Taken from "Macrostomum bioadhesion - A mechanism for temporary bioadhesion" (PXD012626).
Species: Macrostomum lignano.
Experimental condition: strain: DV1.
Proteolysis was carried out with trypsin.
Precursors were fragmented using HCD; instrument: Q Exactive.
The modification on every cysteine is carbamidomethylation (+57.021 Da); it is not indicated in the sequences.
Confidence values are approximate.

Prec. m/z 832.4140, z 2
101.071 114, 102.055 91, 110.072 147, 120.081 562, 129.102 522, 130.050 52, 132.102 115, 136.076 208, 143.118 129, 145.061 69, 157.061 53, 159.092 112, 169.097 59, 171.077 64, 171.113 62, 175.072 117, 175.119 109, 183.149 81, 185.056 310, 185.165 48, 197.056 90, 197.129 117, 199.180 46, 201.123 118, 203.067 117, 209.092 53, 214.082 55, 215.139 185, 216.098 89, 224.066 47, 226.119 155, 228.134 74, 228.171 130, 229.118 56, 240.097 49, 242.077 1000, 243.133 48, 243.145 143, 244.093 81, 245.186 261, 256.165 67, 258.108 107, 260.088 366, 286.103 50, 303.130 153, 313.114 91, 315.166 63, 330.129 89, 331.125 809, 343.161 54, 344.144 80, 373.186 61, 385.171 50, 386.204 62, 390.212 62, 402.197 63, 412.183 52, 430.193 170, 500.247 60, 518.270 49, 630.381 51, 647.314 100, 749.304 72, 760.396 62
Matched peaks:
132.102  y1
245.186  y2
630.381  y5
203.067  b2
260.088  b3
331.125  b4
430.193  b5
185.056  b2-18
242.077  b3-18
313.114  b4-18
412.183  b5-18
175.072  a2
303.130  a4
402.197  a5
143.118  int(AV-28)
145.061  int(SG)
171.113  int(AV)
201.123  int(DL-28)
215.139  int(EI-28)
216.098  int(SGA)
228.134  int(GAV)
229.118  int(DL)
240.097  int(QE-18)
243.133  int(EI)
243.145  int(NK)
258.108  int(QE)
315.166  int(SGAV)
330.129  int(VDD)
343.161  int(GAVD)
344.144  int(DDL)
386.204  int(KQE)
390.212  int(FNK)
500.247  int(NKQE)
518.270  int(FNKQ)
101.071  immonium Q
102.055  immonium E
120.081  immonium F
Candidate: DSGAVDDLFNKQEIL
Match confidence: 99%
Modified residues: none; Molecular formula: C72H114N18O27; Error: +2.0 ppm; Matched intensity: 69%; Cleavages seen: 7 of 14; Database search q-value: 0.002; Neutral mass: 1662.813 Da; Peptide ends: one end was not made by the enzyme